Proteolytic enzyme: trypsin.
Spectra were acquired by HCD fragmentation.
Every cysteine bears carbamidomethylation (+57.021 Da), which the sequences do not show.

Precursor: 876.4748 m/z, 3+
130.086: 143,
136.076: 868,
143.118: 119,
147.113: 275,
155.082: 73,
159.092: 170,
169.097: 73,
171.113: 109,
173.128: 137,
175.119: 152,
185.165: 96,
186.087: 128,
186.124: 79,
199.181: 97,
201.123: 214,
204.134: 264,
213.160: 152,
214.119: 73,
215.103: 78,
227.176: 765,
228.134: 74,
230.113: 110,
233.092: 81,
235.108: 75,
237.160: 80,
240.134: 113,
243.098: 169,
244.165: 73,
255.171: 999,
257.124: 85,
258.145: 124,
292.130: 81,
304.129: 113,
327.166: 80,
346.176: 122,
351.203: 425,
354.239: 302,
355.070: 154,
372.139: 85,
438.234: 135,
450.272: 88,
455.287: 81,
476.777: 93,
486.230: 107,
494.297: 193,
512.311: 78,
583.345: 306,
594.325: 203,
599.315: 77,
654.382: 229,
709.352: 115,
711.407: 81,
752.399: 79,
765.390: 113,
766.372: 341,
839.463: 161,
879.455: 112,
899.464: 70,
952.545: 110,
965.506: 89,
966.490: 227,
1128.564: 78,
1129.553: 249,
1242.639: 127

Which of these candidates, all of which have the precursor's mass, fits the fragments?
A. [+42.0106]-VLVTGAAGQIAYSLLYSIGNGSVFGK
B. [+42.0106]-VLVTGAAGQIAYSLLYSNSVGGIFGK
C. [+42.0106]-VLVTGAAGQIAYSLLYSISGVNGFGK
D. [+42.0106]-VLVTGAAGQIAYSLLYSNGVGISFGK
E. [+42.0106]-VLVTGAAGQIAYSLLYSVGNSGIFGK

[+42.0106]-VLVTGAAGQIAYSLLYSIGNGSVFGK, candidate A.

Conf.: 99%
Peaks accounted for: 147.113 -> y1 | 204.134 -> y2 | 351.203 -> y3 | 450.272 -> y4 | 594.325 -> y6 | 765.390 -> y8 | 965.506 -> y10 | 1128.564 -> y11 | 255.171 -> b2 | 354.239 -> b3 | 455.287 -> b4 | 512.311 -> b5 | 583.345 -> b6 | 654.382 -> b7 | 711.407 -> b8 | 839.463 -> b9 | 952.545 -> b10 | 130.086 -> y1-NH3 | 186.124 -> y2-H2O | 346.176 -> y7-NH3(2+) | 237.160 -> b2-H2O | 494.297 -> b5-H2O | 227.176 -> a2 | 143.118 -> internal IG-CO | 171.113 -> internal IG | 173.128 -> internal VT-CO | 185.165 -> internal LV-CO | 186.087 -> internal GQ | 201.123 -> internal VT | 213.160 -> internal LV | 230.113 -> internal TGA | 235.108 -> internal AY | 240.134 -> internal VTG-H2O | 257.124 -> internal AGQ | 258.145 -> internal VTG | 136.076 -> Imm-Y